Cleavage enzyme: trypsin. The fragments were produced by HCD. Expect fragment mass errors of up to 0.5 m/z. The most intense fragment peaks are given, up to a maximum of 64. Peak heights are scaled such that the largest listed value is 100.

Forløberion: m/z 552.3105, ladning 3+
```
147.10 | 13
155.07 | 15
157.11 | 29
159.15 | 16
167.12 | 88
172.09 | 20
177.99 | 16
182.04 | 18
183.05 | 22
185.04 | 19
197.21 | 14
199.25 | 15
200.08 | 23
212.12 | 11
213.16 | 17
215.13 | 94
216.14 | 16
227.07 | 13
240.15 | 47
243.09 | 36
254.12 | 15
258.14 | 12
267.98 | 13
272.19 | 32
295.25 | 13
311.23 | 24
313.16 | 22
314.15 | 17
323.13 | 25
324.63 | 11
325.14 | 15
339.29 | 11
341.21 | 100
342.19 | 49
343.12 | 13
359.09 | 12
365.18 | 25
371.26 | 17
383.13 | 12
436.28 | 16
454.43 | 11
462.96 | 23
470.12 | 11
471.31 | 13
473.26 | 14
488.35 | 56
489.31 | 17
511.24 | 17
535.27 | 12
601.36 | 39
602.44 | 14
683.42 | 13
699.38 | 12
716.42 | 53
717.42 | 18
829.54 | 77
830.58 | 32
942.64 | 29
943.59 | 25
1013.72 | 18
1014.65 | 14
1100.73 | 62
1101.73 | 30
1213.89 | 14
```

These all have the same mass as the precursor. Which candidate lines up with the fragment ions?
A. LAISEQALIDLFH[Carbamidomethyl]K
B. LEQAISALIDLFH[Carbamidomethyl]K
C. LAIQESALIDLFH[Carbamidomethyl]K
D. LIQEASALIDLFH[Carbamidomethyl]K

Answer: B
Matches (b and y ions) = 11 for A, 14 for B, 12 for C and 12 for D.

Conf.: 0.90
Fragment assignments: {"y1": 147.10, "a2": 215.13, "b2": 243.09, "y2": 341.21, "b3": 371.26, "y7-H2O++": 462.96, "y3-NH3": 471.31, "y3": 488.35, "y3 13C": 489.31, "y4": 601.36, "y4 13C": 602.44, "y5-NH3": 699.38, "y5": 716.42, "y5 13C": 717.42, "y6": 829.54, "y6 13C": 830.58, "y7": 942.64, "y8": 1013.72, "y8 13C": 1014.65, "y9": 1100.73, "y9 13C": 1101.73, "y10": 1213.89}